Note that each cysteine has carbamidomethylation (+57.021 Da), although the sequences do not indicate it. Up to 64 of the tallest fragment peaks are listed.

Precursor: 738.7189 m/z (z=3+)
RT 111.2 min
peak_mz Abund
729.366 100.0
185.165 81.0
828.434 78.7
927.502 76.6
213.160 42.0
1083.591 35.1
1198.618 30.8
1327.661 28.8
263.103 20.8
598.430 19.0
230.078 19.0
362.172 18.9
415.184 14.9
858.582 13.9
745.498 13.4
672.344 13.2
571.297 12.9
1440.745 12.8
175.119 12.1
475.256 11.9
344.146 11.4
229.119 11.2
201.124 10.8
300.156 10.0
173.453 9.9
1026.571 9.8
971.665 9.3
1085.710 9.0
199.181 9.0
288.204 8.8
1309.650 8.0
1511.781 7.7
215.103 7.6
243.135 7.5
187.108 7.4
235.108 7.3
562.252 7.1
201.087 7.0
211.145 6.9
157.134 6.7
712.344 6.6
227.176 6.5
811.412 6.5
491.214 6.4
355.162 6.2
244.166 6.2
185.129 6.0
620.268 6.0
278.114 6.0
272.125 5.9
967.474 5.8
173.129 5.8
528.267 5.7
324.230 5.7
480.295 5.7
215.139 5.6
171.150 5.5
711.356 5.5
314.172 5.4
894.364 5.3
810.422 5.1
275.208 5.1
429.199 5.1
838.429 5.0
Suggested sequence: LVFDVEALEDGVVVGTGTHTR
Posterior probability: 0.99
Share of listed intensity explained: 79%; Backbone bonds with an ion: 14 of 20; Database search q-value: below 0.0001; Precursor neutral mass: 2213.135 Da
Labelled peaks: 175.119 is y1, 571.297 is y5, 672.344 is y6, 729.366 is y7, 828.434 is y8, 927.502 is y9, 1026.571 is y10, 1083.591 is y11, 1198.618 is y12, 1327.661 is y13, 1440.745 is y14, 1511.781 is y15, 213.160 is b2, 475.256 is b4, 711.356 is y7-H2O, 712.344 is y7-NH3, 810.422 is y8-H2O, 811.412 is y8-NH3, 1309.650 is y13-H2O, 185.165 is a2, 157.134 is int. AL-CO, 185.129 is int. AL, 187.108 is int. DV-CO, 201.087 is int. EA, 201.124 is int. VE-CO, 215.103 is int. DV, 215.139 is int. LE-CO, 229.119 is int. VE, 235.108 is int. FD-CO, 243.135 is int. LE, 263.103 is int. FD, 272.125 is int. DGV, 300.156 is int. VEA, 314.172 is int. EAL, 344.146 is int. DVE, 362.172 is int. VFD, 415.184 is int. DVEA, 429.199 is int. ALED, 491.214 is int. FDVE

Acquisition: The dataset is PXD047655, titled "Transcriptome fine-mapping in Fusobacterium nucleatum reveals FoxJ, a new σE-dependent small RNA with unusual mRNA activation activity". The sample was taken from Fusobacterium nucleatum subsp. nucleatum ATCC 23726. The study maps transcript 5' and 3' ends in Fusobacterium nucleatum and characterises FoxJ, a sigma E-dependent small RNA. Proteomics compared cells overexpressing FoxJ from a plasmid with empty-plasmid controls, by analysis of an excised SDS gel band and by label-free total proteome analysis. Experimental condition: strain: ATCC 23726; material: cells; genome: NZ_CP028109.1. Protease used: trypsin. Fragmentation was carried out by HCD, with Orbitrap Fusion as the instrument.